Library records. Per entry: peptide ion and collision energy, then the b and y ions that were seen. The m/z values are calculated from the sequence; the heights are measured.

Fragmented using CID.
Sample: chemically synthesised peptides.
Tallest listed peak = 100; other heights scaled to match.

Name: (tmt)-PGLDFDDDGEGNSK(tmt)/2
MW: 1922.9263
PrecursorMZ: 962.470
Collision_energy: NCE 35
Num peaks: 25
376.276 7 y(1)
384.244 5 b(2)
463.308 7 y(2)
497.328 8 b(3)
577.351 2 y(3)
612.355 58 b(4)
634.372 25 y(4)
759.424 7 b(5)
763.415 3 y(5)
820.436 100 y(6)
874.451 48 b(6)
935.463 42 y(7)
989.478 45 b(7)
1050.490 37 y(8)
1104.505 85 b(8)
1161.526 3 b(9)
1165.517 6 y(9)
1290.569 17 b(10)
1312.585 45 y(10)
1347.590 3 b(11)
1427.612 10 y(11)
1461.633 5 b(12)
1540.696 2 y(12)
1548.665 5 b(13)
1597.718 3 y(13)

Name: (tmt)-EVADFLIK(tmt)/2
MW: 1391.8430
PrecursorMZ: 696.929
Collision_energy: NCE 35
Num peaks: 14
359.213 30 b(1)
376.276 39 y(1)
458.281 21 b(2)
489.360 25 y(2)
529.318 16 b(3)
602.444 16 y(3)
644.345 100 b(4)
749.512 81 y(4)
791.414 21 b(5)
864.539 16 y(5)
904.498 30 b(6)
935.576 25 y(6)
1017.582 21 b(7)
1034.645 18 y(7)

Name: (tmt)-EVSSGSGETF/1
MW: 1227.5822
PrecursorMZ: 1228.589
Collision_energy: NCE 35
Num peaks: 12
359.213 9 b(1)
458.281 21 b(2)
545.313 19 b(3)
632.345 15 b(4)
684.284 1 y(7)
689.367 14 b(5)
771.316 2 y(8)
776.399 26 b(6)
833.420 20 b(7)
870.384 4 y(9)
962.463 100 b(8)
1063.510 64 b(9)

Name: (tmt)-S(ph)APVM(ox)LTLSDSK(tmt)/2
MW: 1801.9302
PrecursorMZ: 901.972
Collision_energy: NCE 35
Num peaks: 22
376.276 13 y(1)
397.169 20 b(1)
463.308 100 y(2)
468.206 10 b(2)
578.335 10 y(3)
619.847 10 y(9)^2
664.327 12 b(4)
665.367 30 y(4)
668.373 6 y(10)^2
703.892 3 y(11)^2
778.451 19 y(5)
811.362 17 b(5)
879.498 28 y(6)
924.446 10 b(6)
992.583 10 y(7)
1139.618 8 y(8)
1225.610 2 b(9)
1238.686 2 y(9)
1335.739 44 y(10)
1340.637 36 b(10)
1406.776 22 y(11)
1427.669 4 b(11)

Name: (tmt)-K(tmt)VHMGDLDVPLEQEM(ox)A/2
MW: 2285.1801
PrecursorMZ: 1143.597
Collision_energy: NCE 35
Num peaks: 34
494.192 1 y(4)
587.428 9 b(1)
623.234 2 y(5)
677.881 24 b(8)^2
686.497 8 b(2)
727.416 19 b(9)^2
736.318 1 y(6)
775.942 4 b(10)^2
800.853 2 y(14)^2
823.555 9 b(3)
832.484 10 b(11)^2
833.371 51 y(7)
850.387 2 y(15)^2
897.005 22 b(12)^2
932.439 23 y(8)
954.596 10 b(4)
961.034 22 b(13)^2
1011.617 10 b(5)
1025.556 49 b(14)^2
1047.466 3 y(9)
1099.073 35 b(15)^2
1126.644 30 b(6)
1160.550 2 y(10)
1239.728 9 b(7)
1332.599 1 y(12)
1354.755 80 b(8)
1453.824 100 b(9)
1463.639 3 y(13)
1550.876 1 b(10)
1600.698 3 y(14)
1663.961 5 b(11)
1699.767 3 y(15)
1793.003 6 b(12)
1921.062 1 b(13)

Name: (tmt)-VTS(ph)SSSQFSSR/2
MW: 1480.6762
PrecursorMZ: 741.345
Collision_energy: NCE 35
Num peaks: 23
262.151 5 y(2)
312.659 3 y(5)^2
329.239 20 b(1)
349.183 11 y(3)
356.175 1 y(6)^2
430.286 15 b(2)
443.207 3 y(8)^2
496.251 20 y(4)
526.706 3 y(9)^2
597.285 2 b(3)
624.310 18 y(5)
684.317 39 b(4)
711.342 44 y(6)
771.349 8 b(5)
798.374 16 y(7)
858.381 1 b(6)
885.406 100 y(8)
986.439 6 b(7)
1052.404 12 y(9)
1133.508 8 b(8)
1153.452 11 y(10)
1220.540 2 b(9)
1307.572 7 b(10)

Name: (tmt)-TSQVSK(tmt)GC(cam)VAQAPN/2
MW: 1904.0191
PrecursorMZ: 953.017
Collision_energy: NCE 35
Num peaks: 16
546.308 2 b(3)
645.377 2 b(4)
653.863 5 b(8)^2
703.397 8 b(9)^2
732.409 1 b(5)
738.916 13 b(10)^2
802.945 64 b(11)^2
816.367 5 y(8)
838.464 100 b(12)^2
886.990 3 b(13)^2
1089.667 2 b(6)
1260.657 2 y(10)
1405.787 2 b(9)
1476.824 2 b(10)
1604.883 2 b(11)
1675.920 2 b(12)

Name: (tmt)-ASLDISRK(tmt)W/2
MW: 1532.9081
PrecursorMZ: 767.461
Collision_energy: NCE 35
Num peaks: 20
301.207 9 b(1)
388.239 7 b(2)
459.790 22 y(5)^2
486.787 3 b(7)^2
501.323 6 b(3)
517.303 6 y(6)^2
562.355 18 y(2)
573.845 3 y(7)^2
616.350 100 b(4)
617.361 21 y(8)^2
665.416 58 b(8)^2
718.456 5 y(3)
729.434 8 b(5)
805.488 11 y(4)
816.466 4 b(6)
918.572 87 y(5)
972.568 10 b(7)
1033.599 10 y(6)
1146.683 3 y(7)
1233.715 11 y(8)

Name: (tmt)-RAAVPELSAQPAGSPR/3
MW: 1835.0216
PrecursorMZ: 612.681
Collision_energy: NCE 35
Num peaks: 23
264.676 1 b(3)^2
272.172 2 y(2)
314.211 2 b(4)^2
359.204 1 y(3)
416.225 7 y(4)
487.262 9 y(5)
528.346 38 b(3)
584.315 100 y(6)
627.414 68 b(4)
675.391 2 b(11)^2
710.909 5 b(12)^2
712.374 16 y(7)
739.420 3 b(13)^2
783.411 17 y(8)
831.462 1 b(15)^2
853.509 11 b(6)
870.443 13 y(9)
966.593 6 b(7)
983.527 6 y(10)
1053.625 3 b(8)
1124.662 6 b(9)
1209.622 2 y(12)
1252.721 6 b(10)

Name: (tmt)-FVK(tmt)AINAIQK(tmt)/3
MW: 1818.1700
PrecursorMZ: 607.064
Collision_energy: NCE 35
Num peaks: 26
188.642 3 y(1)^2
376.276 65 y(1)
377.239 21 b(1)
401.753 1 y(5)^2
417.286 22 b(3)^2
452.805 70 b(4)^2
458.295 11 y(6)^2
476.307 9 b(2)
493.813 2 y(7)^2
504.334 60 y(2)
509.347 75 b(5)^2
566.368 91 b(6)^2
617.418 28 y(3)
658.429 76 b(8)^2
672.442 21 y(8)^2
688.456 26 y(4)
722.458 50 b(9)^2
802.498 55 y(5)
833.565 100 b(3)
904.602 4 b(4)
915.582 9 y(6)
986.620 7 y(7)
1017.686 4 b(5)
1131.729 2 b(6)
1202.766 3 b(7)
1315.850 4 b(8)

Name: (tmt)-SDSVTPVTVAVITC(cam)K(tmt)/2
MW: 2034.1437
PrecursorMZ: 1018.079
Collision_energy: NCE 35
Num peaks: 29
317.202 4 b(1)
376.276 20 y(1)
432.229 54 b(2)
519.261 27 b(3)
536.306 14 y(2)
560.833 2 y(8)^2
618.330 40 b(4)
637.354 48 y(3)
658.894 2 y(10)^2
719.377 59 b(5)
750.438 39 y(4)
802.468 2 y(13)^2
816.430 3 b(6)
849.507 22 y(5)
915.498 18 b(7)
920.544 43 y(6)
1115.615 15 b(9)
1120.660 26 y(8)
1186.652 18 b(10)
1219.728 3 y(9)
1285.720 23 b(11)
1316.781 100 y(10)
1398.804 16 b(12)
1417.829 37 y(11)
1499.852 5 b(13)
1516.897 5 y(12)
1603.929 34 y(13)
1659.882 4 b(14)
1718.956 4 y(14)

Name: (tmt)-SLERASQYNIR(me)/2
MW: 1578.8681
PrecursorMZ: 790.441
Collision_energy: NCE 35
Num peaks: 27
302.219 6 y(2)
317.202 9 b(1)
393.737 3 b(5)^2
397.711 2 y(6)^2
416.262 2 y(3)
430.286 8 b(2)
501.283 4 b(7)^2
511.281 25 y(8)^2
559.329 35 b(3)
575.802 7 y(9)^2
579.325 7 y(4)
582.814 6 b(8)^2
632.344 13 y(10)^2
639.836 100 b(9)^2
696.378 69 b(10)^2
707.383 11 y(5)
715.430 22 b(4)
794.416 4 y(6)
865.453 25 y(7)
873.499 6 b(6)
1001.558 7 b(7)
1021.554 21 y(8)
1150.596 2 y(9)
1164.621 8 b(8)
1263.680 2 y(10)
1278.664 16 b(9)
1391.748 38 b(10)

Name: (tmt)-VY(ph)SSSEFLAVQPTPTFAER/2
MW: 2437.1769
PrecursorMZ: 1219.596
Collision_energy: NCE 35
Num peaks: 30
375.199 1 y(3)
522.267 5 y(4)
523.767 2 y(9)^2
572.268 5 b(2)
573.301 4 y(10)^2
623.315 1 y(5)
659.300 4 b(3)
720.367 27 y(6)
746.332 4 b(4)
803.417 2 y(14)^2
821.415 5 y(7)
833.364 3 b(5)
846.933 5 y(15)^2
890.449 3 y(16)^2
918.468 100 y(8)
962.407 21 b(6)
1046.526 67 y(9)
1055.480 2 y(18)^2
1109.475 34 b(7)
1145.595 29 y(10)
1222.559 10 b(8)
1293.597 30 b(9)
1329.716 11 y(12)
1392.665 54 b(10)
1476.785 10 y(13)
1520.724 38 b(11)
1605.827 2 y(14)
1617.776 1 b(12)
1692.859 2 y(15)
1866.923 2 y(17)

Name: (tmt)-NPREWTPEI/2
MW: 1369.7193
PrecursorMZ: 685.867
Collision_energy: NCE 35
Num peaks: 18
344.213 9 b(1)
358.197 11 y(3)
363.708 5 b(4)^2
441.266 5 b(2)
456.748 7 b(5)^2
459.245 2 y(4)
507.272 11 b(6)^2
514.264 7 y(8)^2
555.798 18 b(7)^2
597.367 9 b(3)
620.320 100 b(8)^2
645.324 5 y(5)
726.410 5 b(4)
912.489 5 b(5)
930.468 2 y(7)
1013.537 14 b(6)
1027.521 23 y(8)
1110.589 2 b(7)